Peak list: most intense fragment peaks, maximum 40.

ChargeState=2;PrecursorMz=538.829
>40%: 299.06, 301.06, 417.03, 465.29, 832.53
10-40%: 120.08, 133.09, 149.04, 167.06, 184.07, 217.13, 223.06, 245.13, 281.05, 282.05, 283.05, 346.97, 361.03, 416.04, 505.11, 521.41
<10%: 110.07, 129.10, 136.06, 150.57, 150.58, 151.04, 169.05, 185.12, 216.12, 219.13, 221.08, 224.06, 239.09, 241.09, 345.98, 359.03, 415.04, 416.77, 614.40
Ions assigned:
y2 219.13
y7 832.53
y7²⁺ 416.77
y8²⁺ 465.29
b2 245.13
a2 217.13
immonium F 120.08
Assignment: FPPKKLFSL (probable, 90%)
PTMs: none
Elemental formula: C55H85N11O11
Monoisotopic mass: 1075.6430 Da
Cleavages seen: 3 of 8
Organism: Homo sapiens
Observed mass: 1075.643 Da

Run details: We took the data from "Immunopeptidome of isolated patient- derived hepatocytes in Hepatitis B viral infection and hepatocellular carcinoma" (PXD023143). The specimen is from Homo sapiens. Sample details: extract: HLA-I bound peptides (immunoprecipitation). Protease digestion: not performed. Instrument used: Orbitrap Fusion Lumos. Fragmentation used: HCD.